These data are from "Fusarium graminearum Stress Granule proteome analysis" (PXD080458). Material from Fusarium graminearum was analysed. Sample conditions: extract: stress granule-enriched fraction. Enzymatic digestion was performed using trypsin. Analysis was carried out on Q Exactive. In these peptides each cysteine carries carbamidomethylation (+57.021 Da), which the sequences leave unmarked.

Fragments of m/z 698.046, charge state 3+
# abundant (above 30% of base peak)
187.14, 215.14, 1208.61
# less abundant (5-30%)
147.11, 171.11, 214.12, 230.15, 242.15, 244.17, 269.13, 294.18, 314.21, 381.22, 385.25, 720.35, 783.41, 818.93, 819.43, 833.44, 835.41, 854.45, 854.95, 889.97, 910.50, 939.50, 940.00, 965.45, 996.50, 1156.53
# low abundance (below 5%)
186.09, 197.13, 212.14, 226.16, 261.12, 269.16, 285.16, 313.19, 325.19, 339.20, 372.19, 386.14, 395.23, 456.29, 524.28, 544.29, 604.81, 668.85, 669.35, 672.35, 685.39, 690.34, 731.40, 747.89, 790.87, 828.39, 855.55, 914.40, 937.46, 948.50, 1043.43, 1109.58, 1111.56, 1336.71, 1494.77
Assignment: TIVAAAAGTKPYIYQYHPK - 0.99
Mods: none | Chemical formula: C99H150N24O26 | Calculated monoisotopic mass: 2091.1153 Da | Explained intensity: 75% | Cleavages seen: 16 of 18 | Protein: Ceramide-binding protein SVF1 (SVF1, Q4ICI6) | Protein positions: 333-351 | Precursor neutral mass: 2091.116 Da
Peak annotations:
147.11 → y1
171.11 → int. VA
187.14 → a2
197.13 → b2-18
212.14 → int. TK-18
214.12 → int. AAA
215.14 → b2
226.16 → y2-18
230.15 → int. TK
242.15 → int. VAA
244.17 → y2
261.12 → int. PY
285.16 → int. AAAA
313.19 → int. VAAA
314.21 → b3
381.22 → y3
385.25 → b4
544.29 → y4
604.81 → y9^2
668.85 → y10^2
672.35 → y5
747.89 → y12^2
783.41 → y13^2
818.93 → y14^2
819.43 → y14^2 M+1
828.39 → int. PYIYQY
835.41 → y6
854.45 → y15^2
854.95 → y15^2 M+1
889.97 → y16^2
939.50 → y17^2
940.00 → y17^2 M+1
948.50 → y7
1111.56 → y8
1208.61 → y9
1336.71 → y10
1494.77 → y12